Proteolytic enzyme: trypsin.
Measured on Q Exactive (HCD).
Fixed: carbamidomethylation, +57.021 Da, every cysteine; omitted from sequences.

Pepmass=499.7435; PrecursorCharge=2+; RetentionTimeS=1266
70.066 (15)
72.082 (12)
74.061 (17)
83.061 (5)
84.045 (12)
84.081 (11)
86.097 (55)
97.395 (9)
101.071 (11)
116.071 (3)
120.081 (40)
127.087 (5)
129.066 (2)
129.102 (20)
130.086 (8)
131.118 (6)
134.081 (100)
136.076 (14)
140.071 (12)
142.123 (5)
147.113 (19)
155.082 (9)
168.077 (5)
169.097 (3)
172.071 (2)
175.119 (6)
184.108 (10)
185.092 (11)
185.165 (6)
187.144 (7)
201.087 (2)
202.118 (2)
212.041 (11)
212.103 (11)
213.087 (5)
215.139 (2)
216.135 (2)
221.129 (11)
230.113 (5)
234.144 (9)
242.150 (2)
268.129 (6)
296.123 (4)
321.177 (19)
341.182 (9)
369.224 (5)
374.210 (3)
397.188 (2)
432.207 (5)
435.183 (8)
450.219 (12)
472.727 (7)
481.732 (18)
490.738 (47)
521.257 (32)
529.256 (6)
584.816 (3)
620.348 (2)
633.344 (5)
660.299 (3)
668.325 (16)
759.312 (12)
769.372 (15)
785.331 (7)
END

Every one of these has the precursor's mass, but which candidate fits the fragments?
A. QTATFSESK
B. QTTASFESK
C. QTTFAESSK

Option C.

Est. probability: 99%
What each peak is: immonium T = 74.061, immonium E-18 = 84.045, immonium K-17 = 84.081, a1 = 101.071, immonium F = 120.081, y1-18 = 129.102, y1-17 = 130.086, y1 = 147.113, a2 = 202.118, b2-18 = 212.103, b2-17 = 213.087, y2-18 = 216.135, b2 = 230.113, y2 = 234.144, y3 = 321.177, y4-18 = 432.207, y4 = 450.219, precursor-18^2+ = 490.738, y5 = 521.257, b6-18 = 660.299, y6 = 668.325, y7 = 769.372